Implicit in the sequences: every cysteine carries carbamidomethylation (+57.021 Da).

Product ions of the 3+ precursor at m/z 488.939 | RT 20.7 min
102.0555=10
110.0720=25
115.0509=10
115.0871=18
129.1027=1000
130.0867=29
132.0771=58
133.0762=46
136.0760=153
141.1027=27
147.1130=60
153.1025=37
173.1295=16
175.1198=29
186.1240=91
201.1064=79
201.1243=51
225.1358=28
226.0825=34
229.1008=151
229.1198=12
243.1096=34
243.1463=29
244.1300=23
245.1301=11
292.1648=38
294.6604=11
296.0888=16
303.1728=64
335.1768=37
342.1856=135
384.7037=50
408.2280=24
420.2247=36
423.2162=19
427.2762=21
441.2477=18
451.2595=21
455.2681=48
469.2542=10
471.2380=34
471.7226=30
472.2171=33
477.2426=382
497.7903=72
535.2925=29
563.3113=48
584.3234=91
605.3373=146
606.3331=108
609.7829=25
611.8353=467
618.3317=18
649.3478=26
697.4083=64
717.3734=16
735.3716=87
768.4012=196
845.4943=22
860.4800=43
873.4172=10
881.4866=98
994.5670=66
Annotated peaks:
175.1198 → y1
420.2247 → y4
477.2426 → y5
605.3373 → y6
303.1728 → y6++
768.4012 → y7
384.7037 → y7++
881.4866 → y8
441.2477 → y8++
994.5670 → y9
497.7903 → y9++
563.3113 → y10++
611.8353 → y11++
408.2280 → y11+++
115.0509 → b2
243.1463 → b3
471.2380 → b5
584.3234 → b6
697.4083 → b7
860.4800 → b8
294.6604 → y6-NH3++
225.1358 → b3-H2O
186.1240 → internal GK
201.1064 → internal PM-CO
229.1008 → internal PM
245.1301 → internal MI
292.1648 → internal YK
342.1856 → internal PMI
455.2681 → internal PMII
618.3317 → internal PMIIY
136.0760 → imm. Y
Putative peptide: GGKPMIIYKGGTSR
Estimated probability: 99%
Elemental formula: C64H109N19O18S
Source protein: Gelsolin (GSN, P06396)
Residues the ladder does not order: G11-S13

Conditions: In terms of species, the sample is from Homo sapiens. Conditions of this sample: strain: HUVEC; material: endothelial cell lysate immunoprecipitate; treatment: VEGF; time: 60 min; extract: control IP (mouse IgG); method: nanoLC-MS/MS Q Exactive, label-free DDA. The fragmentation method was HCD.